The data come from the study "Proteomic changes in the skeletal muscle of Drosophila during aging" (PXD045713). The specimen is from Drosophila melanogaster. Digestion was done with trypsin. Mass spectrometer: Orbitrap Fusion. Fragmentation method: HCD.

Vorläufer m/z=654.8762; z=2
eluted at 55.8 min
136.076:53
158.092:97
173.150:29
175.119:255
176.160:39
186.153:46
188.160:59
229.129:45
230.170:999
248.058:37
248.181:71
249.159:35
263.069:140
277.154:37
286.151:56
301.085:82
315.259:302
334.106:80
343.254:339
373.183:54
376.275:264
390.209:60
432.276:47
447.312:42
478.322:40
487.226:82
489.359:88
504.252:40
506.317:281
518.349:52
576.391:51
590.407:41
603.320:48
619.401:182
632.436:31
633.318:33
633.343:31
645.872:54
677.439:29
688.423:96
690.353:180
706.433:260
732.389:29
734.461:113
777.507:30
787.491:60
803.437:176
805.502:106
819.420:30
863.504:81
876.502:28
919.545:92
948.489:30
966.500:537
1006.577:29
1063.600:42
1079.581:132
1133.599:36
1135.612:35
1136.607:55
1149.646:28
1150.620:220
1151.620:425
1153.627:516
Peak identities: 175.119 y1 +R; 390.209 y4 +SGA; 504.252 y5 +N; 603.320 y6 +V; 690.353 y7 +S; 803.437 y8 +I; 966.500 y9 +Y; 343.254 b1 +(+229.16)-I; 506.317 b2 +Y; 619.401 b3 +I; 706.433 b4 +S; 805.502 b5 +V; 919.545 b6 +N; 1006.577 b7 +S; 1063.600 b8 +G; 158.092 y1-NH3; 229.129 y2-NH3; 286.151 y3-NH3; 373.183 y4-NH3; 487.226 y5-NH3; 948.489 y9-H2O; 688.423 b4-H2O; 787.491 b5-H2O; 315.259 a1; 478.322 a2; 777.507 a5; 645.872 precursor-H2O²⁺; 249.159 int YI-CO; 277.154 int YI; 136.076 imm Y; 230.170 intact tag
Likeliest peptide: (+229.16)-IYISVNSGAR 99%
Formula: C55[13C]4H98N15[15N]O17; Mass error: -1.7 ppm; Matched intensity: 61%; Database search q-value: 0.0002; Source protein: Acetyl-CoA carboxylase, isoform A (Acc, A1Z784); Order not shown by the fragments: none